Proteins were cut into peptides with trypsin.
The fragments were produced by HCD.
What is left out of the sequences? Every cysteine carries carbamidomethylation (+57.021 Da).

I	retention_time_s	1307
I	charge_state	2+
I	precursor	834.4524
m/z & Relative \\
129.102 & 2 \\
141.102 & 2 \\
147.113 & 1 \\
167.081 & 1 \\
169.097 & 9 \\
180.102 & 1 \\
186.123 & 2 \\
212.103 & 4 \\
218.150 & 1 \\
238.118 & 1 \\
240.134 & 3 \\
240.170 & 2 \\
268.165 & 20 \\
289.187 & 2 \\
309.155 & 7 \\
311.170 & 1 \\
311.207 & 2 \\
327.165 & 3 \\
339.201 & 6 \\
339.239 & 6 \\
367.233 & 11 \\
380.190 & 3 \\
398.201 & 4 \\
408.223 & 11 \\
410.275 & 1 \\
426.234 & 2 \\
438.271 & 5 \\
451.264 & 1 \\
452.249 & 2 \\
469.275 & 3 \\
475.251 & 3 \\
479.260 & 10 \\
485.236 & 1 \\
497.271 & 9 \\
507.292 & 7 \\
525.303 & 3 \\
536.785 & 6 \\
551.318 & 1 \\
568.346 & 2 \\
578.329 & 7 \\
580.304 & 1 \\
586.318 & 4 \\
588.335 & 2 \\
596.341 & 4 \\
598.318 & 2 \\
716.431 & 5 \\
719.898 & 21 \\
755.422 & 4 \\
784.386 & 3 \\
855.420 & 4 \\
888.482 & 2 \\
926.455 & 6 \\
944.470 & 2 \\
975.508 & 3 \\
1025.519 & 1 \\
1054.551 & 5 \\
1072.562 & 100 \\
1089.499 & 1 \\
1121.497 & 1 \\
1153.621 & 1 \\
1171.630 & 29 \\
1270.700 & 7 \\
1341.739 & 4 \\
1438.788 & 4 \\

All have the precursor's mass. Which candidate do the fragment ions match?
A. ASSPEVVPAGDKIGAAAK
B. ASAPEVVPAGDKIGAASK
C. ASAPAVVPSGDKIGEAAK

The answer is C. Compare the matched b and y ions: 5 for A, 6 for B and 21 for C.

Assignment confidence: 99%
Annotated peaks:
1072.56: y11
1171.63: y12
719.90: y15²⁺
268.17: int PAV
367.23: int PAVV
479.26: b6-H2O
497.27: b6
169.10: int AP
578.33: b7-H2O
309.16: b4-H2O
1270.70: y13
536.79: y11²⁺
339.20: int APAV
1054.55: y11-H2O
716.43: y7
398.20: b5
1438.79: y15
596.34: b7
755.42: y16²⁺
586.32: y12²⁺
212.10: b3-H2O
1341.74: y14
975.51: y10
469.28: a6
380.19: b5-H2O
240.13: int APA
475.25: y5
327.17: b4
588.34: y6
141.10: int AP-CO
888.48: y9
568.35: a7
598.32: int PSGDKI
289.19: y3
129.10: y1-H2O
147.11: y1
1153.62: y12-H2O
485.24: int PSGDK
218.15: y2
551.32: int PAVVPS